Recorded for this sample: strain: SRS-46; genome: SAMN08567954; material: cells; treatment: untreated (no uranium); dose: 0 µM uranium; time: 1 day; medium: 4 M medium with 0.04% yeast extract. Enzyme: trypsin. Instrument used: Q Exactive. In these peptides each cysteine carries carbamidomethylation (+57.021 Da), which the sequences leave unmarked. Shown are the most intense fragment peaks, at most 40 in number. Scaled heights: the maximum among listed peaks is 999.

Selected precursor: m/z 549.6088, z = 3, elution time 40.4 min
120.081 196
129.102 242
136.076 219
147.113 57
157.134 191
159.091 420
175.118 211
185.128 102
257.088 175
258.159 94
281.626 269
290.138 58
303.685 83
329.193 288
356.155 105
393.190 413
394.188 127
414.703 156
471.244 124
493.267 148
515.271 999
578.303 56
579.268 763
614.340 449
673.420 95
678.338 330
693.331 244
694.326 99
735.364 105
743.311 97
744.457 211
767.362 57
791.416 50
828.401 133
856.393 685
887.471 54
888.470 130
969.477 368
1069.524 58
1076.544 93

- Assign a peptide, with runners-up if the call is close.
  1. LAGQHADYLVWAM[Oxidation]R, 99%

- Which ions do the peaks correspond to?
  Y immonium = 136.076, a(2) = 157.134, W immonium = 159.091, y(1) = 175.118, b(2) = 185.128, y(4)-NH3²⁺ = 281.626, y(4)²⁺ = 290.138, y(3)-CH4SO = 329.193, y(3) = 393.190, y(4)-CH4SO = 515.271, b(6) = 578.303, y(4) = 579.268, y(5)-CH4SO = 614.340, y(5) = 678.338, b(7) = 693.331, y(11)-H2O²⁺ = 694.326, y(13)-CH4SO²⁺ = 735.364, y(13)²⁺ = 767.362, y(6) = 791.416, a(8) = 828.401, b(8) = 856.393, b(9) = 969.477, y(9)-CH4SO = 1076.544

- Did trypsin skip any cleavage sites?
  Count: 0.

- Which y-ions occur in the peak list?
  y1, y3, y4, y5, y6 and y13.